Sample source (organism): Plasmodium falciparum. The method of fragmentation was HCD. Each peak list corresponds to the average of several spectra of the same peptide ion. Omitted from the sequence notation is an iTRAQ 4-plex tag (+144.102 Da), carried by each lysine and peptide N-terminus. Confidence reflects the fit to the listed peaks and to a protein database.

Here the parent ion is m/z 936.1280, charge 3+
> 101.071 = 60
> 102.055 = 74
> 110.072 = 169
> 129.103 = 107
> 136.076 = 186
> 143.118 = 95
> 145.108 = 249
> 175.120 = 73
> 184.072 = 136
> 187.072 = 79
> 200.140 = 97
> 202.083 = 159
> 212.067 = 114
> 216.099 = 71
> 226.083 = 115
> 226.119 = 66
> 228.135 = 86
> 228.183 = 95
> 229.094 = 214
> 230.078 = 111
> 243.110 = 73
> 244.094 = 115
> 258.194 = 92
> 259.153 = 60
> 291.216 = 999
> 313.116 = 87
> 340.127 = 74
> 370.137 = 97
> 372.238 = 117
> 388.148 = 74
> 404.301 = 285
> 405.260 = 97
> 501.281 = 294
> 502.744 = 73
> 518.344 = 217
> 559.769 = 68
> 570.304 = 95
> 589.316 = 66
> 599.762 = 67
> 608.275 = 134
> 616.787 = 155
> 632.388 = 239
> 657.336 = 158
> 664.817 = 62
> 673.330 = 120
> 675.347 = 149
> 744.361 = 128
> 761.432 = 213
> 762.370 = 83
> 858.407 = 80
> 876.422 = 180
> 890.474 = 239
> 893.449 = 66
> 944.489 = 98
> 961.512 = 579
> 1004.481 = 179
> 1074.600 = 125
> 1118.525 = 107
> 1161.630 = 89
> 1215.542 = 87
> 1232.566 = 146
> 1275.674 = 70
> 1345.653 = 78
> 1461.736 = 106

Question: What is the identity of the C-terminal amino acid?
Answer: Lysine [K].

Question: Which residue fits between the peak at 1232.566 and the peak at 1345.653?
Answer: The interval measures 113.087 and matches leucine or isoleucine (L/I), residue mass 113.084.

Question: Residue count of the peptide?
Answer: 23 residues long.

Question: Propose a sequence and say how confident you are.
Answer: {"INESSSNQNNIGENSIAEENNIK": "confident"}

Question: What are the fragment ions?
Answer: Q immonium = 101.071, E immonium = 102.055, intact tag = 145.108, int(SN-H2O) = 184.072, int(GE) = 187.072, int(NI-CO) = 200.140, int(SN) = 202.083, int(NE-CO) = 216.099, int(NE-H2O) = 226.083, int(NI) = 228.135, int(NN) = 229.094, int(NQ) = 243.110, int(NE) = 244.094, b(1) = 258.194, y(1) = 291.216, b(2) = 372.238, int(GENS) = 388.148, y(2) = 404.301, b(3) = 501.281, y(3) = 518.344, b(4)-H2O = 570.304, y(4) = 632.388, b(5)-H2O = 657.336, b(5) = 675.347, b(6)-H2O = 744.361, y(5) = 761.432, b(7)-H2O = 858.407, b(7) = 876.422, y(6) = 890.474, y(15)-NH3 2+ = 893.449, y(7)-NH3 = 944.489, y(7) = 961.512, b(8) = 1004.481, y(8) = 1074.600, b(9) = 1118.525, y(9) = 1161.630, b(10)-NH3 = 1215.542, b(10) = 1232.566, y(10) = 1275.674, b(11) = 1345.653, y(12) = 1461.736

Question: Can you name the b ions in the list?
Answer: b1, b2, b3, b5, b7, b8, b9, b10 and b11.

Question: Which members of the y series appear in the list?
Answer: y1, y2, y3, y4, y5, y6, y7, y8, y9, y10 and y12.

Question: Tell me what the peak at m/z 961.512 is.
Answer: m/z 961.512: y(7), the last 7 residues (AEENNIK), charge 1+.